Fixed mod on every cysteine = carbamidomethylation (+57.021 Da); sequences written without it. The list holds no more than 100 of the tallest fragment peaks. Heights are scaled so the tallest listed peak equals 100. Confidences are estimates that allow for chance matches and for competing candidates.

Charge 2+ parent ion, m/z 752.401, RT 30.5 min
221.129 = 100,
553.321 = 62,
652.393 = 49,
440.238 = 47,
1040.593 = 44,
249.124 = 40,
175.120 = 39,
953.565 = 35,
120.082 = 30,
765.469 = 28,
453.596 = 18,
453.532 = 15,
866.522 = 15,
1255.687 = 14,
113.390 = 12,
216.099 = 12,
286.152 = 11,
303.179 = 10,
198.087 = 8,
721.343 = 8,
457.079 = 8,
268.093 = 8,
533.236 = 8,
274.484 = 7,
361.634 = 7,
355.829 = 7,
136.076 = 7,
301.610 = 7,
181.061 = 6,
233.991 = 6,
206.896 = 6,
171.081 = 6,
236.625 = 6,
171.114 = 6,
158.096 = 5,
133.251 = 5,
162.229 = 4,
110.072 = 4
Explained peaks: 110.07 immonium H; 120.08 immonium F; 175.12 y1; 198.09 int(SQ-H2O); 216.10 int(SQ); 221.13 a2; 249.12 b2; 286.15 y2-NH3; 303.18 y2; 440.24 y3; 533.24 b5-H2O; 553.32 y4; 652.39 y5; 765.47 y6; 866.52 y7; 953.57 y8; 1040.59 y9; 1255.69 y11
Candidate: TFSQSSTLVIHQR
Probability: 0.99
Theoretical neutral mass: 1502.7841 Da | Matched intensity: 78% | Bonds covered: 10 of 12 | Source protein: Zinc finger protein 572 (ZNF572, Q7Z3I7) | Residues: 420-432 | Species: Homo sapiens | Order not shown by the fragments: T1-F2, S3-Q4

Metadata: The biological material was derived from Homo sapiens. The digest was prepared with trypsin. Fragmentation = HCD.